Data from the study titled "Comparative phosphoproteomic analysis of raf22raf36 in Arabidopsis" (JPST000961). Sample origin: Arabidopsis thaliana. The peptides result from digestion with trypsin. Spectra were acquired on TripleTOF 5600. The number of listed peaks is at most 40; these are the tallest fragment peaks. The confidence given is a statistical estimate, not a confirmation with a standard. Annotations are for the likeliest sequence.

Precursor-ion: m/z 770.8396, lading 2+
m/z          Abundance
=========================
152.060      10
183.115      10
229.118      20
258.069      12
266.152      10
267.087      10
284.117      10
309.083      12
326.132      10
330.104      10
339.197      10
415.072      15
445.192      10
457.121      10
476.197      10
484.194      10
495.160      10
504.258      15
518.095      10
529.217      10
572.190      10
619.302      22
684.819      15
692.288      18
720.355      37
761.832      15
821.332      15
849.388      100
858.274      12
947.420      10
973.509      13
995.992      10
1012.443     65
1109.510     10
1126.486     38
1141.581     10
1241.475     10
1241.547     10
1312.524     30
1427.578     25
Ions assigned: 849.388 = y7, 1012.443 = y8, 1126.486 = y9, 720.355 = y6, 1427.578 = y12, 619.302 = y5, 229.118 = b2, 692.288 = b6, 504.258 = y4, 761.832 = parent-H2O^2, 821.332 = b7, 529.217 = b5
Sequence: LDADNYETDEDLK
Estimated confidence: very strong, 99%
Mods: none
Calculated monoisotopic mass: 1539.6577 Da
Mass error: +4.5 ppm
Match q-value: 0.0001
Observed mass: 1539.665 Da
Order not shown by the fragments: A3-D4, E10-K13